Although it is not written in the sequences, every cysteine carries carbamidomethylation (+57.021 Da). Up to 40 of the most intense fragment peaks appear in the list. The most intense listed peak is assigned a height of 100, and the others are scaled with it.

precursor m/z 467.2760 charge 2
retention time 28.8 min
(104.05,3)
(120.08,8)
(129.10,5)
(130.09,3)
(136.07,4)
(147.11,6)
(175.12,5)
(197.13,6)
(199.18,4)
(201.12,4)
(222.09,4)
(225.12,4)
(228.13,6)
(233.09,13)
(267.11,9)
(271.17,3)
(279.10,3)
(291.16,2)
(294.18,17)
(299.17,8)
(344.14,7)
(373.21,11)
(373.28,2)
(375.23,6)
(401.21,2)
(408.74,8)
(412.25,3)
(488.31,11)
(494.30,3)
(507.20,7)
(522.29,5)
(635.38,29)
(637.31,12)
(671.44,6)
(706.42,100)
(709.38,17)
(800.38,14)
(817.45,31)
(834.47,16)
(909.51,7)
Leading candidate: VQAFLSIR
Reliability: confident, 99%
Modified residues: none
Theoretical neutral mass: 932.5444 Da
Precursor error: -7.4 ppm
Intensity explained: 56%
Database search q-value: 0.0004
Observed mass: 932.537 Da
Marked peaks:
| m/z | ion |
|---|---|
| 175.12 | y_1 |
| 375.23 | y_3 |
| 488.31 | y_4 |
| 635.38 | y_5 |
| 706.42 | y_6 |
| 834.47 | y_7 |
| 228.13 | b_2 |
| 299.17 | b_3 |
| 817.45 | y_7-NH3 |
| 408.74 | y_7-H2O^2 |
| 271.17 | a_3 |
| 201.12 | internal-LS |
| 120.08 | imm F |

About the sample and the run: Organism(s): Polytomella sp. SAG 198.80. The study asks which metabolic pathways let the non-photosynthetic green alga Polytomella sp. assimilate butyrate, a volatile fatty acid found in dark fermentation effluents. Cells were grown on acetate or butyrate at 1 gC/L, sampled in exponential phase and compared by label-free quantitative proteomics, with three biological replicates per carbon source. Sample details: strain: SAG 198.80; material: cells; medium: HAP medium with acetate (1 gC/L); time: exponential growth phase. enzyme=trypsin. Source instrument: Q Exactive HF.